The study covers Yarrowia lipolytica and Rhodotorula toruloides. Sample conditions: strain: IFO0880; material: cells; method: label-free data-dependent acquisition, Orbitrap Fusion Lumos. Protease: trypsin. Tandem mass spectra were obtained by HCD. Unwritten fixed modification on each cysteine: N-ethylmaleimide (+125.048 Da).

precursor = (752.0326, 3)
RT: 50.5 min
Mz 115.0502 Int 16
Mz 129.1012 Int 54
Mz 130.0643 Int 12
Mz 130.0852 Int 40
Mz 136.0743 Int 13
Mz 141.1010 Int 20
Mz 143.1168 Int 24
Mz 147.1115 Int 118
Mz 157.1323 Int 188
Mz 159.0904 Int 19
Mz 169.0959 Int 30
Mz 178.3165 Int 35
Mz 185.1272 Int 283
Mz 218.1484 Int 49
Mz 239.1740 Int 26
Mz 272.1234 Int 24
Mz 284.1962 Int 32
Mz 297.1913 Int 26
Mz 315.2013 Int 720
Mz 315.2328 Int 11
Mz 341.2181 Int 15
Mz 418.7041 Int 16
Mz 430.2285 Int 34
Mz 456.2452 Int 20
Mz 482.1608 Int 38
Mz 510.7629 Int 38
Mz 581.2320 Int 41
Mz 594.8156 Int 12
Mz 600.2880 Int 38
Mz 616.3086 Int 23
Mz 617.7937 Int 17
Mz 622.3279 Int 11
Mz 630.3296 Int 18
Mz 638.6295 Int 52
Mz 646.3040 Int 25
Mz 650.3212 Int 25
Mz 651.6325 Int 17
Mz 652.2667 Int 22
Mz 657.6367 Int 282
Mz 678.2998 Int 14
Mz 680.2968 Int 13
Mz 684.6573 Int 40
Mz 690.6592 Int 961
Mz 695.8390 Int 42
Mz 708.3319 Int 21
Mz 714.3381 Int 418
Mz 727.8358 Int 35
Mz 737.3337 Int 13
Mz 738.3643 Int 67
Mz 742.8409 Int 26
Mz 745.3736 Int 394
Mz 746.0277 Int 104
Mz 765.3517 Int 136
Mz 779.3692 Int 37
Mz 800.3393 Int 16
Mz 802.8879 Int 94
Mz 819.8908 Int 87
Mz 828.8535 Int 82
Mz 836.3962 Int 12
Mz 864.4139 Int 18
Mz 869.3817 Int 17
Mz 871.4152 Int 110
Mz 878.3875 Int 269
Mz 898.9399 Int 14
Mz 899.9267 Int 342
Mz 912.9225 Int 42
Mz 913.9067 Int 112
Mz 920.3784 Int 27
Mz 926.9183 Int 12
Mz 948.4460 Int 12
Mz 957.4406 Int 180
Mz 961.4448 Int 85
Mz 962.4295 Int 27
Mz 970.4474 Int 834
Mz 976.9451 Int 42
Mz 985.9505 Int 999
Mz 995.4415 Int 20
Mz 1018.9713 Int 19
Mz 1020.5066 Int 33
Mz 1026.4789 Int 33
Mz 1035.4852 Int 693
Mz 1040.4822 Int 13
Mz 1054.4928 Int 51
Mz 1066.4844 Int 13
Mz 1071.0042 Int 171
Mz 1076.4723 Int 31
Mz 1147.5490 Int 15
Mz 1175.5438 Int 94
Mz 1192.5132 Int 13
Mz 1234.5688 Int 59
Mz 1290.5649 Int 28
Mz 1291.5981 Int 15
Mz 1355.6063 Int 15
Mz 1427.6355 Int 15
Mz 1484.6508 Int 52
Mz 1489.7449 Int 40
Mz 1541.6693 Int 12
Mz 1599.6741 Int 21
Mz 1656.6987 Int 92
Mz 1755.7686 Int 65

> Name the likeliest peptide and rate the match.
LAVGDGHDVRPAASEYWDPAK
Confidence in the match: 99%
Other possibilities: none close

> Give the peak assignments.
129.10 y1-H2O; 130.09 y1-NH3; 136.07 immonium Y; 141.10 PA-CO internal; 147.11 y1; 157.13 a2; 159.09 immonium W; 169.10 PA internal; 185.13 b2; 218.15 y2; 272.12 VGD internal; 284.20 b3; 297.19 y3-H2O; 315.20 y3; 341.22 b4; 430.23 y4; 456.25 b5; 510.76 b10^2+; 594.82 b12^2+; 616.31 y5; 617.79 y11^2+; 622.33 a7; 630.33 b13^2+; 650.32 b7; 657.64 y18^3+; 690.66 y19^3+; 695.84 y12^2+; 714.34 y20^3+; 738.36 b15^2+; 745.37 y13^2+; 746.03 p-H2O^3+; 765.35 b8; 779.37 y6; 802.89 y14^2+; 819.89 b16^2+; 864.41 b9; 871.42 y15^2+; 899.93 y16^2+; 948.45 y17-H2O^2+; 957.44 y17^2+; 961.44 b18-H2O^2+; 970.45 b18^2+; 976.95 y18-H2O^2+; 985.95 y18^2+; 995.44 y8; 1018.97 b19^2+; 1026.48 y19-H2O^2+; 1035.49 y19^2+; 1054.49 b20^2+; 1066.48 y9; 1071.00 y20^2+; 1234.57 y11; 1489.74 y13